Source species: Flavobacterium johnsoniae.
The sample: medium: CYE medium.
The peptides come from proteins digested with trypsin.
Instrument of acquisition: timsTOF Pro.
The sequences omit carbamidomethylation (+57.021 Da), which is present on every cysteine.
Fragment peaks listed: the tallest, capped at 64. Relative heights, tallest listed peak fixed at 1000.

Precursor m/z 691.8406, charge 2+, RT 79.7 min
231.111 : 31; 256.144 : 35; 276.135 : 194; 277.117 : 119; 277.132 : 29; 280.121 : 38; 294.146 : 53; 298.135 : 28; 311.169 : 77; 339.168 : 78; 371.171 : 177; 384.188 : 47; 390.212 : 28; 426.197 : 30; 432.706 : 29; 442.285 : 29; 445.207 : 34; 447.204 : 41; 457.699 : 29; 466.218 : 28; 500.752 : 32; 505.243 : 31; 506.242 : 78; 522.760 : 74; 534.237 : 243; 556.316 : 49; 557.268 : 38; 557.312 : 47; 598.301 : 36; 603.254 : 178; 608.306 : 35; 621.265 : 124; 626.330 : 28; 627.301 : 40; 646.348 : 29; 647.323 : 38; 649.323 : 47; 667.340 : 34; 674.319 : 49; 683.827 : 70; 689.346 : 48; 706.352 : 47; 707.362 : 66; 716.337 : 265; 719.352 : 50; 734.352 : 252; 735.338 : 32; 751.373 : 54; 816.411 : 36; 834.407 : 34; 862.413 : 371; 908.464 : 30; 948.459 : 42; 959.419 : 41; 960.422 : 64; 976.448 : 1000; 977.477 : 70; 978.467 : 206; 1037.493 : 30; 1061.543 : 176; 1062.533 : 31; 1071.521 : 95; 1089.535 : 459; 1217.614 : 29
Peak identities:
  294.146 y_2 +QF
  649.323 y_5 +QNI
  371.171 b_3 +SPW
  534.237 b_4 +Y
  621.265 b_5 +S
  734.352 b_6 +I
  862.413 b_7 +Q
  976.448 b_8 +N
  1089.535 b_9 +I
  1217.614 b_10 +Q
  276.135 y_2-H2O
  277.117 y_2-NH3
  603.254 b_5-H2O
  716.337 b_6-H2O
  959.419 b_8-NH3
  1071.521 b_9-H2O
  506.242 a_4
  706.352 a_6
  948.459 a_8
  1061.543 a_9
  447.204 int(PWY)
  647.323 int(PWYSI)
First choice: SPWYSIQNIQF
Probability: 0.99
Monoisotopic mass: 1381.6667 Da
Mass error: -0.0 ppm
Explained intensity: 68%
Backbone bonds with an ion: 8 of 10
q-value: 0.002
Peptide ends: one end was not made by the enzyme
Order taken from the database: S1-W3